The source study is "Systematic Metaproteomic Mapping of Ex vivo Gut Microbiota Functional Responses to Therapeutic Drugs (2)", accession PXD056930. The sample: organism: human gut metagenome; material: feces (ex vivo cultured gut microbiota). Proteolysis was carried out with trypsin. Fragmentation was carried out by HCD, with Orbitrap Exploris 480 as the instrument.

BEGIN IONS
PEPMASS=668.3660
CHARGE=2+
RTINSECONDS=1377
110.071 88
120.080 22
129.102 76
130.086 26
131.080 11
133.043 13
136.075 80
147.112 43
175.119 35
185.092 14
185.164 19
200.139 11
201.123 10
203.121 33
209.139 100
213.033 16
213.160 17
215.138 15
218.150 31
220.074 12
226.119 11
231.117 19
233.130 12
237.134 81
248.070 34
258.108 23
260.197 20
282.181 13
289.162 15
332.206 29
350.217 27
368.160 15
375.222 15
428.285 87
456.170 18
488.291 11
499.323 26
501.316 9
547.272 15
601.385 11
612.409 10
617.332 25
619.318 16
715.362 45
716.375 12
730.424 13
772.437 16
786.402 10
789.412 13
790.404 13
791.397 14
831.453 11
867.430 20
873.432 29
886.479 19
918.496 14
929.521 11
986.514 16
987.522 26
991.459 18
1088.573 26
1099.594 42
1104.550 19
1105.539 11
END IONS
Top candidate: HVIISAPAGN[Deamidated]DLK
Posterior probability: 0.95
Modifications: deamidation on N10
Calculated monoisotopic mass: 1334.7194 Da
Precursor error: -1.5 ppm
Explained intensity: 43%
Cleavages seen: 9 of 12
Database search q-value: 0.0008
Observed mass: 1334.717 Da
Peak identities: 147.112 y1 +K; 260.197 y2 +L; 375.222 y3 +D; 547.272 y5 +GN[Deamidated]; 715.362 y7 +PA; 786.402 y8 +A; 873.432 y9 +S; 986.514 y10 +I; 1099.594 y11 +I; 237.134 b2 +HV; 350.217 b3 +I; 129.102 y1-H2O; 130.086 y1-NH3; 332.206 b3-H2O; 209.139 a2; 226.119 int PAG; 456.170 int PAGN[Deamidated]D; 110.071 imm(H)